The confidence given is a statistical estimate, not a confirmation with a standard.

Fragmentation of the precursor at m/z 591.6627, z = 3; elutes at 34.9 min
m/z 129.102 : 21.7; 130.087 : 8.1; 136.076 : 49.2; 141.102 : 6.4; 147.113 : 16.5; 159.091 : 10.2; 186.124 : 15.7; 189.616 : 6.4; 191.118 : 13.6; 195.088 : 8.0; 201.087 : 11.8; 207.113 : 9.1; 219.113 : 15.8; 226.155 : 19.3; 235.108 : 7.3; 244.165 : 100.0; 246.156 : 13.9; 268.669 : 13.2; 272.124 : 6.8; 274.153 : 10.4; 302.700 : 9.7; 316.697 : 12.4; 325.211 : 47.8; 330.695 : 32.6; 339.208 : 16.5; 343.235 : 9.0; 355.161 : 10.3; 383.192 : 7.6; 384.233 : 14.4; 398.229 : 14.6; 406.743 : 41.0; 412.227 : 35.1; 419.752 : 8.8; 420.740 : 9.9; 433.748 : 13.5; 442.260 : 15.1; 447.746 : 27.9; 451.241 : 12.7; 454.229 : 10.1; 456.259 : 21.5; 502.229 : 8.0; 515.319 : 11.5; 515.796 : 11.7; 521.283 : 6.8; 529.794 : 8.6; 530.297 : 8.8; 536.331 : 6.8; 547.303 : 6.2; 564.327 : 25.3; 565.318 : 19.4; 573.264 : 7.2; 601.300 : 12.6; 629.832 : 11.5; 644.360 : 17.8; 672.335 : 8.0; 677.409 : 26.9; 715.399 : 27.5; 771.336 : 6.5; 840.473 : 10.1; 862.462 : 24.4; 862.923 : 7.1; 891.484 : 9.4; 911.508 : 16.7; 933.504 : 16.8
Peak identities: 129.102 is y1-H2O | 130.087 is y1-NH3 | 136.076 is Imm-Y | 147.113 is y1 | 191.118 is int. AF-CO | 195.088 is b2 | 201.087 is int. AE | 207.113 is int. YA-CO | 219.113 is int. AF | 226.155 is y2-H2O | 235.108 is int. YA | 244.165 is y2 | 272.124 is int. AEA | 274.153 is b5-NH3^2 | 330.695 is b6-NH3^2 | 339.208 is b6^2 | 343.235 is y3 | 412.227 is b7-NH3^2 | 420.740 is b7^2 | 447.746 is b8-NH3^2 | 451.241 is b4 | 456.259 is b8^2 | 515.319 is y5 | 521.283 is b9-NH3^2 | 529.794 is b9^2 | 530.297 is b9^2+i | 536.331 is a5 | 547.303 is b5-NH3 | 564.327 is b5 | 629.832 is b11^2 | 644.360 is y6 | 677.409 is b6 | 715.399 is y7 | 840.473 is b7 | 862.462 is y8 | 911.508 is b8 | 933.504 is y9
Potential peptides:
  HGAK(cam)LLYAFAEATVPK	0.30
  H(cam)GAKLLYAFAEATVPK	0.20
  (cam)-HGAKLLYAFAEATVPK	0.15
The fragments leave the site open.
Observed mass: 1771.966 Da

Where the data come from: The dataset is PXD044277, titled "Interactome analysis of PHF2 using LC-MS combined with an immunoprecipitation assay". In terms of species, the sample is from Homo sapiens. Recorded for this sample: strain: HepG2; material: cells; genotype: overexpression of Flag/SBP-tagged PHF2; extract: streptavidin affinity pull-down; treatment: bait: Flag/SBP-PHF2. Protein cleavage by trypsin. The fragmentation method was HCD, and the measurements were made on Q Exactive.